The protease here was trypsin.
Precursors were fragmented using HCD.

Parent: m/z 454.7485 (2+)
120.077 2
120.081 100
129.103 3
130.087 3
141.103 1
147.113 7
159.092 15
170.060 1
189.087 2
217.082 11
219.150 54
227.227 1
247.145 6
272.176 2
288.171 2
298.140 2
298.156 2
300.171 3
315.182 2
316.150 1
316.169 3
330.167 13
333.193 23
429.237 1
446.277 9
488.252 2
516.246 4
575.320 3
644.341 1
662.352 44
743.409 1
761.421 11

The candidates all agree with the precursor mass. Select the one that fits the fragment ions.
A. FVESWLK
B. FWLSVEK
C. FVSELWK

Best fit: C
Number of matched b and y ions: 5 for A, 3 for B and 7 for C.

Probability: 99%
What each peak is:
120.081  imm F
129.103  y1-H2O
130.087  y1-NH3
147.113  y1
159.092  imm W
189.087  internal-SE-CO
217.082  internal-SE
219.150  a2
247.145  b2
272.176  internal-LW-CO
298.140  internal-VSE-H2O
300.171  internal-LW
315.182  y2-H2O
316.150  internal-VSE
316.169  b3-H2O
330.167  internal-SEL
333.193  y2
429.237  internal-VSEL
446.277  y3
516.246  internal-SELW
575.320  y4
644.341  y5-H2O
662.352  y5
743.409  y6-H2O
761.421  y6